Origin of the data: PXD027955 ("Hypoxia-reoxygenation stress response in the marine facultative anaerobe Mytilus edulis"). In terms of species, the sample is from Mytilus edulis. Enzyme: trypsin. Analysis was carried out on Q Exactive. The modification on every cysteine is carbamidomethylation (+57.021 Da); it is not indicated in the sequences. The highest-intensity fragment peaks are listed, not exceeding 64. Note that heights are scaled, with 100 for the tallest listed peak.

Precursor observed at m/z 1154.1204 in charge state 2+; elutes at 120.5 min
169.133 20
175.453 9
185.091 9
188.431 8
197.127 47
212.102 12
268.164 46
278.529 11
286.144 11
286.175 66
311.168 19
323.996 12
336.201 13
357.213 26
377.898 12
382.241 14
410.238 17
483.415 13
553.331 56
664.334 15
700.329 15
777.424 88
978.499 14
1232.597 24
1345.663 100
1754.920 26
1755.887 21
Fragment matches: 286.18 is y3; 357.21 is y4; 553.33 is y6; 336.20 is b3; 664.33 is b6; 777.42 is b7; 1232.60 is b11; 1345.66 is b12; 1754.92 is b16; 268.16 is y3-18; 169.13 is int. VP-28; 197.13 is int. VP; 212.10 is int. PN; 311.17 is int. PNV; 410.24 is int. PNVV
Call: HVVDNVIPDNEIPNVVPVAPVA
Confidence in the match: strong
Competing matches: none
Chemical formula: C104H167N27O32; Theoretical neutral mass: 2306.2270 Da; Error: -0.3 ppm; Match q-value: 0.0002; Taxon: Mytilus edulis; Precursor neutral mass: 2306.226 Da